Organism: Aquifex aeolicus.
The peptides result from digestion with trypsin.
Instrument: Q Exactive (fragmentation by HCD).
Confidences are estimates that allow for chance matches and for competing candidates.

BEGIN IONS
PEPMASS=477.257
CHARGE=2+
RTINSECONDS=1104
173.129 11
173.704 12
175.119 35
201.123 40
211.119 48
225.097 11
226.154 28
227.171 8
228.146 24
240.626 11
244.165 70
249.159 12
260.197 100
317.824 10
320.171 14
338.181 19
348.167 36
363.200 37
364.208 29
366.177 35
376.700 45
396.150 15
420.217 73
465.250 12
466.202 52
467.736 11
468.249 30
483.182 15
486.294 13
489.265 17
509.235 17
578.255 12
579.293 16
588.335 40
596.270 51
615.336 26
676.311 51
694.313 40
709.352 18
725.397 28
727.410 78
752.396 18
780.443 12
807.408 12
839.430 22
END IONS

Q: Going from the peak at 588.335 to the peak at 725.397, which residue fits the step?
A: The peaks are 137.062 apart, matching histidine (H) with residue mass 137.059.

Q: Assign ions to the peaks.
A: 260.197 -> y2 | 489.265 -> y4 | 588.335 -> y5 | 725.397 -> y6 | 363.200 -> y6(2+) | 366.177 -> b3 | 465.250 -> b4 | 579.293 -> b5 | 694.313 -> b6 | 807.408 -> b7 | 348.167 -> b3-H2O | 676.311 -> b6-H2O | 201.123 -> a2 | 338.181 -> a3 | 468.249 -> parent-H2O(2+) | 466.202 -> int(HVND)

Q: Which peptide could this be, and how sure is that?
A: EVHVNDIK
Confidence in the match: 99%
Probably mixed in: ISHEEIPK, charge 2, m/z 476.76; its peaks: 244.165 -> y2 | 486.294 -> y4 | 596.270 -> b5 | 615.336 -> y5 | 709.352 -> b6 | 752.396 -> y6 | 839.430 -> y7